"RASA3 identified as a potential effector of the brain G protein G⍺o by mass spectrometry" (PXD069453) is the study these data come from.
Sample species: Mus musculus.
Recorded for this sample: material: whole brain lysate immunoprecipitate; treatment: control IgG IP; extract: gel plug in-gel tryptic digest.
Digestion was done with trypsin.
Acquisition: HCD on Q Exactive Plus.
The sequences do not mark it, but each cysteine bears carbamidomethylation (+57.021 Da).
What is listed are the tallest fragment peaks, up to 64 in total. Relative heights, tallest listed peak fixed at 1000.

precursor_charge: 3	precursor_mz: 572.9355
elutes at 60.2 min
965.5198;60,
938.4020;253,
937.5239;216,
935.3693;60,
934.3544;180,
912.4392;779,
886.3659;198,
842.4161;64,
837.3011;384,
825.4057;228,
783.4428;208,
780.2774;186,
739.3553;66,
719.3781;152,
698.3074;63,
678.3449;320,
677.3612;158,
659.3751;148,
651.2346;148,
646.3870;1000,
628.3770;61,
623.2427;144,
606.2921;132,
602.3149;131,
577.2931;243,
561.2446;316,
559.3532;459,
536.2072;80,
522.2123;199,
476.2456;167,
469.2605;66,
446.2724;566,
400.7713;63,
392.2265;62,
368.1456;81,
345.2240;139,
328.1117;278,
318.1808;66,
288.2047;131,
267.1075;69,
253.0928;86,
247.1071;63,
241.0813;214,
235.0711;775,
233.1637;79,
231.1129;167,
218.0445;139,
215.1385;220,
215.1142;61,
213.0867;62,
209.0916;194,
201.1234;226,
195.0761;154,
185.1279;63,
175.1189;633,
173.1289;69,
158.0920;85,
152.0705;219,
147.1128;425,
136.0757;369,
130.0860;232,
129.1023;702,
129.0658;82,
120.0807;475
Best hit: [-17.0265]-QESADHEGPHSLTLGR - 99%
PTMs: cyclisation to pyroglutamate on the N-terminus | Molecular formula: C71H109N23O27 | Calculated monoisotopic mass: 1715.7863 Da | Precursor mass error: -1.0 ppm | From protein: Spectrin beta chain (Sptbn4, Q8VIE5) | Species: Mus musculus | Order not shown by the fragments: Q1-E2, A4-D5, L14-G15
Fragment annotation:
mz,ion
158.0920,y1-NH3
175.1189,y1
213.0867,a2
215.1142,y2-NH3
241.0813,b2
328.1117,b3
345.2240,y3
392.2265,y7++
446.2724,y4
469.2605,y9++
536.2072,b10++
559.3532,y5
602.3149,y11++
623.2427,a6
628.3770,y6-H2O
646.3870,y6
651.2346,b6
780.2774,b7
783.4428,y7
837.3011,b8
934.3544,b9
937.5239,y9